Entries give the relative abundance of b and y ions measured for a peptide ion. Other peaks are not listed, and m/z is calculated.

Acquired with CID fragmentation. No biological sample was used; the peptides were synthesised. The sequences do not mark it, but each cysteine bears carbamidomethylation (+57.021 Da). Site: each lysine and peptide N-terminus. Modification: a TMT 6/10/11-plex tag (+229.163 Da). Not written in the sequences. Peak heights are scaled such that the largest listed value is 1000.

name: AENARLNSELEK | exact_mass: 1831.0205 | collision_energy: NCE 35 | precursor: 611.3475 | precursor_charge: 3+
mz, rel_int, Annotation
188.642, 30, y1²⁺
301.207, 151, b1
376.276, 879, y1
386.219, 364, b5²⁺
430.250, 364, b2
442.761, 61, b6²⁺
499.783, 182, b7²⁺
505.318, 849, y2
543.299, 333, b8²⁺
544.293, 394, b3
615.330, 182, b4
618.402, 1000, y3
644.875, 121, y9²⁺
664.362, 303, b10²⁺
701.896, 455, y10²⁺
728.883, 485, b11²⁺
747.445, 273, y4
766.418, 273, y11²⁺
771.431, 30, b5
834.477, 303, y5
948.520, 151, y6
1061.604, 212, y7
1214.633, 30, b9
1456.759, 61, b11
END

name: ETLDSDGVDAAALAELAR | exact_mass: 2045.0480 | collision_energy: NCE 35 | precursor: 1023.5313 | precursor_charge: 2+
mz, rel_int, Annotation
359.213, 110, b1
460.260, 90, b2
488.283, 20, y4
559.320, 40, y5
573.345, 110, b3
672.404, 40, y6
688.371, 780, b4
743.441, 70, y7
775.404, 50, b5
793.905, 20, y16²⁺
814.478, 60, y8
885.515, 790, y9
890.430, 830, b6
947.452, 80, b7
1000.542, 160, y10
1046.520, 90, b8
1099.611, 30, y11
1156.632, 1000, y12
1161.547, 550, b9
1232.584, 70, b10
1271.659, 80, y13
1303.621, 80, b11
1358.691, 780, y14
1374.659, 90, b12
1473.718, 150, y15
1487.743, 70, b13
1558.780, 30, b14
1586.802, 70, y16
1687.850, 170, y17
1800.906, 20, b16
1871.944, 40, b17
END

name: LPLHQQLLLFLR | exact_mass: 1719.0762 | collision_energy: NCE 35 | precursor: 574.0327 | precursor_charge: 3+
mz, rel_int, Annotation
175.119, 42, y1
288.203, 83, y2
331.223, 42, y5²⁺
343.254, 208, b1
345.729, 292, b4²⁺
409.758, 833, b5²⁺
435.271, 292, y3
440.307, 83, b2
451.795, 83, y7²⁺
473.787, 833, b6²⁺
515.824, 83, y8²⁺
530.329, 958, b7²⁺
548.355, 625, y4
553.391, 1000, b3
584.353, 83, y9²⁺
586.871, 375, b8²⁺
643.413, 333, b9²⁺
661.440, 667, y5
689.422, 167, y11²⁺
690.450, 792, b4
716.948, 167, b10²⁺
774.524, 625, y6
818.509, 83, b5
902.582, 583, y7
1030.641, 208, y8
END